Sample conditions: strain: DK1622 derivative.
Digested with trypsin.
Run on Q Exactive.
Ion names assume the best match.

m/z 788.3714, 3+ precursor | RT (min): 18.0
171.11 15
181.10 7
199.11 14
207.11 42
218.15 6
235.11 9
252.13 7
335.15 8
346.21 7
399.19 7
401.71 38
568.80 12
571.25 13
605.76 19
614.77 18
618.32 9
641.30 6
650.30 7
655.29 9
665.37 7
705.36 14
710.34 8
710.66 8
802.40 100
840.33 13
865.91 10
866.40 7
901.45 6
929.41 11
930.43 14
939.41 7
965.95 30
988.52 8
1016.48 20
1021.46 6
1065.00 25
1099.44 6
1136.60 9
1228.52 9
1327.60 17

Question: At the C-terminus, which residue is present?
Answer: K = lysine.

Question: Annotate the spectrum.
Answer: y9 at 802.40 | a2 at 207.11 | y9²⁺ at 401.71 | y19²⁺ at 965.95 | y21²⁺ at 1065.00 | y20²⁺ at 1016.48 | int PT-CO at 171.11 | int PT at 199.11 | y18²⁺ at 930.43 | y8 at 705.36 | y17²⁺ at 865.91 | y7 at 618.32 | b2 at 235.11 | y21³⁺ at 710.34 | y11 at 988.52 | int PTAE at 399.19 | int PT-H2O at 181.10 | y4 at 346.21 | y2 at 218.15

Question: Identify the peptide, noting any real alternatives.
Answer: AYPTAEMDRQPDSVPSSGQGAAK
Confidence in the match: 99%